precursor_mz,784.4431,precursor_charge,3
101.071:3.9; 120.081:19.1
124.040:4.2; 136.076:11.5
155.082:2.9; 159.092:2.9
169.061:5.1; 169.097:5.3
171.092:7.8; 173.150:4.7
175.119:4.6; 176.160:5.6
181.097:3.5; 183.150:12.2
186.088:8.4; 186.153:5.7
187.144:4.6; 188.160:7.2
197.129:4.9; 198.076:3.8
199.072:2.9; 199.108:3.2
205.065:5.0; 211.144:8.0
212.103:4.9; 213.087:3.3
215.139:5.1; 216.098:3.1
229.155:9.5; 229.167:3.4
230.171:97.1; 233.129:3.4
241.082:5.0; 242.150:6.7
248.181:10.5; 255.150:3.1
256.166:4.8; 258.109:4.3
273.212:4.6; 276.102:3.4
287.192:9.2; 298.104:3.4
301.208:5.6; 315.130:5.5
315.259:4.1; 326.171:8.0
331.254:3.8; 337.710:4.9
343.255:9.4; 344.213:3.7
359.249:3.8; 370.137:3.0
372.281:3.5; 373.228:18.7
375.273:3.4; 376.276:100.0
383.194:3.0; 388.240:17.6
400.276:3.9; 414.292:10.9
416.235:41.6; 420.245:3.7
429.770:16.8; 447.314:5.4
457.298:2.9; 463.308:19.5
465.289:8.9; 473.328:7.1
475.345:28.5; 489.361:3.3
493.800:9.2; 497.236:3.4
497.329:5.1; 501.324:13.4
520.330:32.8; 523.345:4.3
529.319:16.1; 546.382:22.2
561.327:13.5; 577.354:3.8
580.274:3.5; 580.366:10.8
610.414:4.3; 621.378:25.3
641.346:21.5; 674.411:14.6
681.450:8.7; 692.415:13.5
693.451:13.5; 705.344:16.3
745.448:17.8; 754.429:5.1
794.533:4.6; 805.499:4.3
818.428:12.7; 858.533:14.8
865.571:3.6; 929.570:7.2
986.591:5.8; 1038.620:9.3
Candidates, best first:
- (tmt)-LAM(ox)IAIAGM(ox)VGQELATGSK(tmt) (prob. 0.99)
Modifications: a TMT 6/10/11-plex tag on the N-terminus, oxidation on M3, oxidation on M9 and a TMT 6/10/11-plex tag on K19; Elemental formula: C96[13C]8H181N23[15N]2O31S2; Theoretical neutral mass: 2350.3006 Da; Intensity explained: 44%; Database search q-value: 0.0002; Order taken from the database: M9-E13
Marked peaks: 376.276 -> y1+, 230.171 -> tag ion, 520.330 -> y3+, 621.378 -> y4+, 463.308 -> y2+, 745.448 -> b5+, 858.533 -> b6+, 674.411 -> b4+, 561.327 -> b3+, 692.415 -> y5+, 414.292 -> b2+, 343.255 -> b1+, 681.450 -> b5-CH4SO+, 929.570 -> b7+, 242.150 -> internal-IAG, 986.591 -> b8+, 315.130 -> internal-GQE, 497.329 -> b3-CH4SO+, 337.710 -> y5-H2O++, 256.166 -> internal-AIA, 794.533 -> b6-CH4SO+, 610.414 -> b4-CH4SO+, 805.499 -> y6+, 315.259 -> a1+, 101.071 -> imm(Q), 359.249 -> y1-NH3+, 865.571 -> b7-CH4SO+, 276.102 -> internal-AGM(ox)

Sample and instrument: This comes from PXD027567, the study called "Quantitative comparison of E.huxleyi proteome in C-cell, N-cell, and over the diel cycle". Species: Emiliania huxleyi. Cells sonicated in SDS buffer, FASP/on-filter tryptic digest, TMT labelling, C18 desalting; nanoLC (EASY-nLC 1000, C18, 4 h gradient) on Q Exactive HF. The sample was digested using trypsin. The measurements used Q Exactive HF as the mass spectrometer and HCD for fragmentation.